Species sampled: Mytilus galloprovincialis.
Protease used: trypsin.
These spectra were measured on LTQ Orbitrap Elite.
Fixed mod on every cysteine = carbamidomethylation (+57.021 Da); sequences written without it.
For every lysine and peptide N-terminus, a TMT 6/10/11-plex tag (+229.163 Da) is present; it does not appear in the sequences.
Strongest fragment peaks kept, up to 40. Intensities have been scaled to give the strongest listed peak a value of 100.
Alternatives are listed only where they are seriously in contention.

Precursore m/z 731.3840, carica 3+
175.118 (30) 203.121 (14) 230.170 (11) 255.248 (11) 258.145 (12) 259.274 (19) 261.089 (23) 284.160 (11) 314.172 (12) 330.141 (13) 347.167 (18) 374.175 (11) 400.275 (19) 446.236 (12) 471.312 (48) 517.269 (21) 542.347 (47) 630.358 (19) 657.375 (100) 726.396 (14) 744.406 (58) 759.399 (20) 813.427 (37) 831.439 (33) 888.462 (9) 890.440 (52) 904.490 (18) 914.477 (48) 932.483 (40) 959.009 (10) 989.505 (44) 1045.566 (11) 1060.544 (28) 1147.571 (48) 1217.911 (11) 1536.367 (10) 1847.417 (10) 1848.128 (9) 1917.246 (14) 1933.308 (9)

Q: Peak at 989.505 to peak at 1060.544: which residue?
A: The separation is 71.039, consistent with alanine (A) at residue mass 71.037.

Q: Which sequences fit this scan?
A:
#1 GLAADSSTISAVMELAVGDR | 0.99

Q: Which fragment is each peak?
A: 175.118 y1+, 230.170 cleaved tag, 258.145 int(SAV), 261.089 int(ME), 314.172 int(ELA), 330.141 y3-NH3+, 347.167 y3+, 374.175 int(MEL), 400.275 b2+, 446.236 y4+, 471.312 b3+, 517.269 y5+, 542.347 b4+, 630.358 y6+, 657.375 b5+, 726.396 b6-H2O+, 744.406 b6+, 759.399 y7+, 813.427 b7-H2O+, 831.439 b7+, 890.440 y8+, 904.490 a8+, 914.477 b8-H2O+, 932.483 b8+, 989.505 y9+, 1045.566 b9+, 1060.544 y10+, 1147.571 y11+

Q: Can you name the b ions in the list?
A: b2, b3, b4, b5, b6, b7, b8 and b9.

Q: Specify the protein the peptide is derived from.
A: C1q domain-containing protein (MGAL_10B044812, A0A8B6FP60), residues 128 to 147.

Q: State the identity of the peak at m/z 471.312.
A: Peak at m/z 471.312, assigned b3+: the first 3 residues (GLA), charge 1+.

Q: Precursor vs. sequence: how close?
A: The deviation from the calculated m/z of 731.3859 is -2.5 ppm.